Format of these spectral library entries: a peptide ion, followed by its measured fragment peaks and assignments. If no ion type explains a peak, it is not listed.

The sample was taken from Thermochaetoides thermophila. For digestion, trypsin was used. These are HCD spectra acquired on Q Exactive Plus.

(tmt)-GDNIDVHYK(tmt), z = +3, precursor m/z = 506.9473
110.071 48 imm. H
136.075 1 imm. Y
209.139 4 internal VH-CO
230.170 10 cleaved tag
237.134 10 internal VH
273.134 4 internal HY-CO
301.129 4 internal HY
338.702 40 y3²⁺
376.275 33 y1
388.236 11 y4²⁺
400.197 2 internal VHY
402.218 8 b2
445.750 1 y5²⁺
488.265 2 a3
490.753 6 b7²⁺
500.944 2 p-H2O³⁺
516.261 27 b3
539.338 94 y2
601.350 5 a4
629.345 9 b4
676.397 20 y3
727.347 1 b5-NH3
744.372 100 b5
775.466 3 y4
815.445 4 a6
843.440 28 b6
890.493 3 y5
Match confidence: 0.99